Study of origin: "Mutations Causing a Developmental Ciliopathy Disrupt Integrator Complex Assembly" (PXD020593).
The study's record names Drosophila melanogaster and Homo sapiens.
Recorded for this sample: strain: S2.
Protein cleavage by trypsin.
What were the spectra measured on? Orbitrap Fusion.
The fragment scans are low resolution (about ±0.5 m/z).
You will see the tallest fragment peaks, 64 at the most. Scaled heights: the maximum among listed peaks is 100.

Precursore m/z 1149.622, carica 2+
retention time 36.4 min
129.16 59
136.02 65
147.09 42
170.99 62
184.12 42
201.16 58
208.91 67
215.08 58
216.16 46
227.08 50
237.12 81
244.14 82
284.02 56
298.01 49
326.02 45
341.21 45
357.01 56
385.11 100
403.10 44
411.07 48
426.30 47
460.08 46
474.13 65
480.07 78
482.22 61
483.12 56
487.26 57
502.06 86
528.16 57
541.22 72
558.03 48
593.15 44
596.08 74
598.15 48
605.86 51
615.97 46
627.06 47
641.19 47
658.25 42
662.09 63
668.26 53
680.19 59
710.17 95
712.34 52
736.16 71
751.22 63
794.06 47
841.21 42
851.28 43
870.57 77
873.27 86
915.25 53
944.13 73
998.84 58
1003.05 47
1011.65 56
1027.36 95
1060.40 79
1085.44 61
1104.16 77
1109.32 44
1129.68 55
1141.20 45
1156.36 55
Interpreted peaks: 147.09 -> y1 +K, 487.26 -> y4 +VQL, 1085.44 -> y10, 1003.05 -> y19++, 237.12 -> b2 +HV, 480.07 -> b5 +GAD, 680.19 -> b7 +SL, 751.22 -> b8 +A, 1027.36 -> b10 +YL, 208.91 -> a2, 136.02 -> imm. Y
Candidate: HVGADSLAYLSVEGLVEAVQLK
Confidence: 98%
Other contenders: none
Modifications: none | Chemical formula: C103H168N26O33 | Calculated monoisotopic mass: 2297.2267 Da | Share of listed intensity explained: 19% | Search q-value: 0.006 | Residues the ladder does not order: H1-V2, A4-D5, S6-L7, Y9-L10, S11-V12, E13-A18, V19-L21